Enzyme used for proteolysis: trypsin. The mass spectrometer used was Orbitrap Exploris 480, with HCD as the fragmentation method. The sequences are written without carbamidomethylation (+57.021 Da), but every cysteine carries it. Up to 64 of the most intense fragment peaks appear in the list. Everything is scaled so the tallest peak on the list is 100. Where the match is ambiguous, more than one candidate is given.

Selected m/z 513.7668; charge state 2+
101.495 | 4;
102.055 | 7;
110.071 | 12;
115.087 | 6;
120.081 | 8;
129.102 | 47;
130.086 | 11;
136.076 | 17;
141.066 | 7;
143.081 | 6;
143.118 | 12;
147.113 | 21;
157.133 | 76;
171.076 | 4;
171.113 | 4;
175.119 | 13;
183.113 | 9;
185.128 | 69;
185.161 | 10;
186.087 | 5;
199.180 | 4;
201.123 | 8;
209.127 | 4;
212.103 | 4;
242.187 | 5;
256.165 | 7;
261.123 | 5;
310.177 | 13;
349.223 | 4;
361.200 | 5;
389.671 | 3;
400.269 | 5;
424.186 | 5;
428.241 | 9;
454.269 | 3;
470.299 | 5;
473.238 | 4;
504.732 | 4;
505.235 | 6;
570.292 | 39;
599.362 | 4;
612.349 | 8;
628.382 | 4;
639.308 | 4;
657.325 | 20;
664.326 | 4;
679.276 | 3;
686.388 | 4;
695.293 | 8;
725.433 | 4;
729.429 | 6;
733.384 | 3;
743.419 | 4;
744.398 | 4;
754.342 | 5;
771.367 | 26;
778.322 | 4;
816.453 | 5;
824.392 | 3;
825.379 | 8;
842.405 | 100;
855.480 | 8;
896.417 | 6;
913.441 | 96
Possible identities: {"IAANSPYYK": "99%"}
PTMs: none | Chemical formula: C48H71N11O14 | Theoretical neutral mass: 1025.5182 Da | Error: +0.8 ppm | Cleavages seen: 8 of 8 | Observed mass: 1025.519 Da
Marked peaks:
- 842.405: y7
- 913.441: y8
- 157.133: a2
- 185.128: b2
- 129.102: y1-H2O
- 570.292: y4
- 771.367: y6
- 147.113: y1
- 657.325: y5
- 136.076: imm. Y
- 310.177: y2
- 130.086: y1-NH3
- 825.379: y7-NH3
- 256.165: b3
- 143.081: AA internal
- 896.417: y8-NH3
- 115.087: AA-CO internal
- 261.123: PY internal
- 754.342: y6-NH3
- 424.186: PYY internal
- 186.087: AN internal
- 473.238: y3
- 639.308: y5-H2O
- 824.392: y7-H2O